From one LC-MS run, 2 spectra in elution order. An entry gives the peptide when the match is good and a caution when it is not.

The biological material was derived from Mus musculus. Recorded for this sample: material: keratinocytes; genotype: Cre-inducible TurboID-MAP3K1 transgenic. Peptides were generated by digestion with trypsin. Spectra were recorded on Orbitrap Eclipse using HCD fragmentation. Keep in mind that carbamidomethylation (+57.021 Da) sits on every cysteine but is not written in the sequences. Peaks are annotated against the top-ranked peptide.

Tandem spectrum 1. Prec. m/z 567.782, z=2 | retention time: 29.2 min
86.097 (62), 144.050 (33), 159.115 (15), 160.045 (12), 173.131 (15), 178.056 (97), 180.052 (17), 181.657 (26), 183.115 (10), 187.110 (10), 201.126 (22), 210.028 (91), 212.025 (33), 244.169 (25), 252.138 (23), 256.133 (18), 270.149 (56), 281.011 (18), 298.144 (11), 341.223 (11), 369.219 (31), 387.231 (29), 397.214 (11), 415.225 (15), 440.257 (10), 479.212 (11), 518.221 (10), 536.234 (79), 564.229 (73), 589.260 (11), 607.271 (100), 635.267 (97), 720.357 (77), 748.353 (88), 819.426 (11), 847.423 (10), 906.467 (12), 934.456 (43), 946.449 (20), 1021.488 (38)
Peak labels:
imm L/I 86.097
a2 173.131
b2-H2O 183.115
b2 201.126
b3-H2O 298.144
internal VLAG 341.223
a4 387.231
b4-H2O 397.214
b4 415.225
y4 479.212
y5-H2O 518.221
y5 536.234
y6-H2O 589.260
y6 607.271
y7 720.357
y8 819.426
y9 934.456
y10 1021.488
Potential peptides: {"ISS[Formyl]VLAGGSCR": "medium"}

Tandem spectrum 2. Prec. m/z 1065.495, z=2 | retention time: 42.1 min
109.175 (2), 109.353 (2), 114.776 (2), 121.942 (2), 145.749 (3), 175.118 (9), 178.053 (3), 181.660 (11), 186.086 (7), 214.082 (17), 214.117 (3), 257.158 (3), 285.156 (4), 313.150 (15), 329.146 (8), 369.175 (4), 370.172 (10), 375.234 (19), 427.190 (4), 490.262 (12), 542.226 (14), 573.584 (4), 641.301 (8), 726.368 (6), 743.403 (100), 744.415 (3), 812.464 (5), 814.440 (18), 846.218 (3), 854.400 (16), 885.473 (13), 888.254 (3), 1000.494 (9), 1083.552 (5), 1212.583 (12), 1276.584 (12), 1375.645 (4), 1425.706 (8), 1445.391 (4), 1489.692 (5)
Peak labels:
y1 175.118
a2 186.086
b2 214.082
internal VN 214.117
a3 285.156
b3 313.150
internal DVN 329.146
internal PGVD 369.175
b4 370.172
y3 375.234
b5 427.190
y4 490.262
b6 542.226
y7-NH3 726.368
y7 743.403
y8 814.440
b9 854.400
y9 885.473
y10 1000.494
y12-CH4SO 1212.583
y12 1276.584
y13 1375.645
y14 1489.692
Potential peptides: {"[Formyl]-GQVGGDVNVEM[Oxidation]DAAPGVDLSR": "fairly high"}